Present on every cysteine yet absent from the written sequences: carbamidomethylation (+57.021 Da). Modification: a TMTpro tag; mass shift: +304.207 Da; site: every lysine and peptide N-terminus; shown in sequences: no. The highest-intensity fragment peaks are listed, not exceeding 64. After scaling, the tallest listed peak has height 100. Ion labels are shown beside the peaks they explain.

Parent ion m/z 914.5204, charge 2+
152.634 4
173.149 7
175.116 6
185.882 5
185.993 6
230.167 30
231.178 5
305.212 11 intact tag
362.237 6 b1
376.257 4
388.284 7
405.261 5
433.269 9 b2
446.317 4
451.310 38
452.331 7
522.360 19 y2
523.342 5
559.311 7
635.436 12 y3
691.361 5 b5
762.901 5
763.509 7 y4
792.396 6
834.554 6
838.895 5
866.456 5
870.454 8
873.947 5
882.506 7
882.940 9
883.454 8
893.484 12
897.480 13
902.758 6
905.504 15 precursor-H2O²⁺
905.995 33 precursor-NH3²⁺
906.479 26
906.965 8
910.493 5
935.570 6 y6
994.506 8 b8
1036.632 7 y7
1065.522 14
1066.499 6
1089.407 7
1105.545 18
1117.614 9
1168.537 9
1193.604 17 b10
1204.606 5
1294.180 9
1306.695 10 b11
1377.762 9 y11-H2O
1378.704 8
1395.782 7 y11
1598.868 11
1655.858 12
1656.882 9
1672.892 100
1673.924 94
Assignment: GAGNSTTTAQLAK
How sure: very strong, 99%
Modifications: only the fixed ones; Formula: C65[13C]14H136N18[15N]4O26; Monoisotopic mass: 1827.0347 Da; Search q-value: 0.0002

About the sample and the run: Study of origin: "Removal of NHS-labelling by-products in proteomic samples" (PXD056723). The study covers Homo sapiens and Bos taurus. Recorded for this sample: strain: Expi293; material: cell line tryptic peptides; treatment: Tris quench. Peptides were produced with trypsin as the protease. Spectra were acquired by HCD fragmentation; the instrument was Orbitrap Ascend.